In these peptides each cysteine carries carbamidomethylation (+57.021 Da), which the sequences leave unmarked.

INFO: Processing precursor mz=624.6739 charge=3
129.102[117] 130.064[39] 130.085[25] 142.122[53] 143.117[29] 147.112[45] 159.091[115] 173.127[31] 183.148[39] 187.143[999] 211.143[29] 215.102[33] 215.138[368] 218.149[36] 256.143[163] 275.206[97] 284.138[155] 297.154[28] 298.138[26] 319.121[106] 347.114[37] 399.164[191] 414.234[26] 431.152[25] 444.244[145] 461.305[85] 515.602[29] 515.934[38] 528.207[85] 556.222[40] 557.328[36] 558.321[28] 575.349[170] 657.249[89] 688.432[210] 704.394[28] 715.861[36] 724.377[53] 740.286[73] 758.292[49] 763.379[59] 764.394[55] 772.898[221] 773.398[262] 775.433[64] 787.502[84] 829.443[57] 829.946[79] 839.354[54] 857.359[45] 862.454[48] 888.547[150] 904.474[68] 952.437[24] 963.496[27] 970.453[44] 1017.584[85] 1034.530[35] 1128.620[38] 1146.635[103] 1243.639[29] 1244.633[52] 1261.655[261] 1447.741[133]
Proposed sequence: TILPWDEETVINSVKK
Confidence: 0.99
Molecular formula: C85H138N20O27
Theoretical neutral mass: 1871.0040 Da
Precursor error: -2.2 ppm
Share of listed intensity explained: 80%
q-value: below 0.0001
Protein match: 3-methyl-2-oxobutanoate dehydrogenase (2-methylpropanoyl-transferring) (MEDL_32571, A0A8S3SDW7)
Organism: Mytilus edulis
Residues the ladder does not order: T1-I2, S13-V14
Peaks accounted for: 129.102: y1-H2O; 130.085: y1-NH3; 147.112: y1; 159.091: immonium W; 183.148: internal LP-CO; 187.143: a2; 211.143: internal LP; 215.138: b2; 256.143: internal PW-CO; 275.206: y2; 284.138: internal PW; 399.164: internal PWD; 414.234: internal VINS; 431.152: internal WDE; 461.305: y4; 515.602: y13^3+; 515.934: y13^3+ 13C; 528.207: internal PWDE; 558.321: y5-NH3; 575.349: y5; 657.249: internal PWDEE; 688.432: y6; 715.861: y12-NH3^2+; 724.377: y12^2+; 758.292: internal PWDEET; 764.394: y13-NH3^2+; 772.898: y13^2+; 773.398: y13^2+ 13C; 787.502: y7; 829.443: y14^2+; 829.946: y14^2+ 13C; 888.547: y8; 1017.584: y9; 1128.620: y10-H2O; 1146.635: y10; 1243.639: y11-H2O; 1244.633: y11-NH3; 1261.655: y11; 1447.741: y12

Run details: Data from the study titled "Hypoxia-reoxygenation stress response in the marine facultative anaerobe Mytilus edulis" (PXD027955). The sample under study is from Mytilus edulis. Recorded for this sample: material: digestive gland mitochondria; extract: phosphoprotein enrichment; treatment: hypoxia-reoxygenation (10 min anoxia, 15 min reoxygenation). Proteins were subjected to digestion with trypsin. Run on Q Exactive.